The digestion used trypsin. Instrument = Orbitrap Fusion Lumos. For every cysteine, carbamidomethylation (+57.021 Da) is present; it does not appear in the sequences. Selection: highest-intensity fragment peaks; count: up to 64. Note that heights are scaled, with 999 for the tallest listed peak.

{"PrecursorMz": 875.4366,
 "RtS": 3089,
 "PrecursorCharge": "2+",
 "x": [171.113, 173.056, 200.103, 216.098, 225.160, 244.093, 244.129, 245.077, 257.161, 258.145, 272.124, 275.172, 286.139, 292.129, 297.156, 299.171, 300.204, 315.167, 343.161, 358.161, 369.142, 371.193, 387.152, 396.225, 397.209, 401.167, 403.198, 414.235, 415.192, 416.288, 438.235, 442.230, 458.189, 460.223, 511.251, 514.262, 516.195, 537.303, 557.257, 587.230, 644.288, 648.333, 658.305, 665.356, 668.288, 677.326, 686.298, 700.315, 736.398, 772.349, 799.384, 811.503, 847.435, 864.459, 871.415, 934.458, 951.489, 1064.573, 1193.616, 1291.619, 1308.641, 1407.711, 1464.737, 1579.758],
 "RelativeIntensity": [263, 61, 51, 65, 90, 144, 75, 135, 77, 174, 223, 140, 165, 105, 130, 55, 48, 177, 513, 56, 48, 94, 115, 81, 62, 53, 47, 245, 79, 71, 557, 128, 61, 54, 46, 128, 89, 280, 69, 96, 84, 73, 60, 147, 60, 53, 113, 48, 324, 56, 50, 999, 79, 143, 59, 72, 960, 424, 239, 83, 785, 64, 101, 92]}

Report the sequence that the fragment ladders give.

The precursor ion (m/z 875.4366, charge 2+) has a neutral mass of 1748.859 Da.

The y ladder begins at 19.018 (water plus a proton) and is read from the C-terminus:
y2 275.172: +256.154 = maybe K + Q; order not shown
y3 438.235: +163.063 = Y
y4 537.303: +99.068 = V
y5 665.356: +128.053 = Q
y6 736.398: +71.042 = A
y7 864.459: +128.061 = Q
y8 951.489: +87.030 = S
y9 1064.573: +113.084 = L/I
y10 1193.616: +129.043 = E
y11 1308.641: +115.025 = D
y12 1407.711: +99.070 = V
y13 1464.737: +57.026 = G
y14 1579.758: +115.021 = D
From the end of the y ladder to the whole peptide (MH+): 170.11 = maybe A + V, or G + L/I; order not shown

Start at 1.007 (a proton) and follow the b series from the N-terminus:
b2 171.113: +170.106 = maybe A + V, or G + L/I; order not shown
b3 286.139: +115.026 = D
b4 343.161: +57.022 = G
b5 442.230: +99.069 = V
b6 557.257: +115.027 = D
b7 686.298: +129.041 = E
b8 799.384: +113.086 = L/I

That gives [170.106]DGVDELSQAQVY[256.154]; these steps do not settle the rest. Leu and Ile weigh the same, so both are written L.

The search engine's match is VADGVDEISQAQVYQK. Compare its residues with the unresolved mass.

The gap of 170.106 is VA, calculated 170.106.
The gap of 256.154 is QK, calculated 256.154.
The peptide's calculated mass is 1748.858 Da.

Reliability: 0.99
Peak labels: y8 951.49, y11 1308.64, y3 438.24, b4 343.16, y9 1064.57, y6 736.40, y4 537.30, b2 171.11, a5 414.24, y10 1193.62, internal DGV 272.12, a4 315.17, a3 258.15, b3 286.14, y5 665.36, internal ADG 244.09, y7 864.46, y2 275.17, internal DE 245.08, b5 442.23, internal DGVD 387.15, b7 686.30, internal YQ 292.13, y13 1464.74, y14 1579.76, y11-NH3 1291.62, y7-NH3 847.44, internal SQAQ 415.19, y2-H2O 257.16, y5-NH3 648.33, y8-NH3 934.46, b6 557.26, internal SQ 216.10, y12 1407.71, internal DG 173.06, b7-H2O 668.29, a7 658.31, internal DEI 358.16, internal AQV 299.17, internal GVDE 401.17, internal QA 200.10, b8 799.38